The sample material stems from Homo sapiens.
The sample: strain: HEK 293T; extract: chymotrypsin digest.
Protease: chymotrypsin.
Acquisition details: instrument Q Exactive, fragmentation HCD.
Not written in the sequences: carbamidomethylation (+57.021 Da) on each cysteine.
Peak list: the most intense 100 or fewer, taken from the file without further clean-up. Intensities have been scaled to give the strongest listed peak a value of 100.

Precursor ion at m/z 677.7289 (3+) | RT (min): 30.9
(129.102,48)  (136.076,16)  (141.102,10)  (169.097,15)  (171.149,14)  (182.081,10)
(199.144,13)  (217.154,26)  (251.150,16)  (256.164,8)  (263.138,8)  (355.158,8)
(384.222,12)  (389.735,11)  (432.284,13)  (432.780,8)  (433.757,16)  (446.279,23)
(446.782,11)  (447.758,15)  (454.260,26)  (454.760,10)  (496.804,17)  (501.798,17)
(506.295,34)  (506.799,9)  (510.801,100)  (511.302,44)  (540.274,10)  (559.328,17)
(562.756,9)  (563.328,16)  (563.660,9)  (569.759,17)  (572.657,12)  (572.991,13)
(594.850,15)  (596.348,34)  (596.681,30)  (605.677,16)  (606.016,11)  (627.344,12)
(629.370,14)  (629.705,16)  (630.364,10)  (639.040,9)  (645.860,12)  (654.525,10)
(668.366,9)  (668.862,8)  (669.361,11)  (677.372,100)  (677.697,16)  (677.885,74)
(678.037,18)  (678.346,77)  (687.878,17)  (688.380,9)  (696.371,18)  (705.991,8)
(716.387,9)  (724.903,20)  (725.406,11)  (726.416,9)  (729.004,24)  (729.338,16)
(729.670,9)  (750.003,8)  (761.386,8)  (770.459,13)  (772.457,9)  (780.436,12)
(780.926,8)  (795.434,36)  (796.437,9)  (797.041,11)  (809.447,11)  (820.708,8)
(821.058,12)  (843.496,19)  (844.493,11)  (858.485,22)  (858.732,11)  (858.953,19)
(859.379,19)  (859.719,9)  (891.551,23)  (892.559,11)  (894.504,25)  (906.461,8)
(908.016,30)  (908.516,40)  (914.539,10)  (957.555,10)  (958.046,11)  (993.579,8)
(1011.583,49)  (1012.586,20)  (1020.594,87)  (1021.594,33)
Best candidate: IHRKTVGVEPAADGKGVVVV - 99%
Modified residues: none
Monoisotopic mass: 2030.1637 Da
Error: +0.6 ppm
Intensity explained: 40%
Backbone bonds with an ion: 12 of 19
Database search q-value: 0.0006
Protein match: Large ribosomal subunit protein eL28 (RPL28, P46779)
Organism: Homo sapiens
Precursor neutral mass: 2030.165 Da
Cleavage: one end was not made by the enzyme
Residues whose order the peaks leave open: I1-H2, R3-V8, G16-V17
What each peak is: y2-H2O = 199.144; y2 = 217.154; b2 = 251.150; internal VGV = 256.164; b8++ = 446.279; b8++ isotope = 446.782; b9-H2O++ = 501.798; y11++ = 506.295; y11++ isotope = 506.799; b9++ = 510.801; b9++ isotope = 511.302; internal PAADGK = 540.274; b10++ = 559.328; b11++ = 594.850; b12++ = 630.364; b13++ = 687.878; b13++ isotope = 688.380; b14++ = 716.387; y8 = 772.457; b15++ = 780.436; y9 = 843.496; y9 isotope = 844.493; b17++ = 858.485; b8 = 891.551; b8 isotope = 892.559; b18++ = 908.016; b18++ isotope = 908.516; b19++ = 957.555; y11-H2O = 993.579; y11 = 1011.583; y11 isotope = 1012.586; b9 = 1020.594; b9 isotope = 1021.594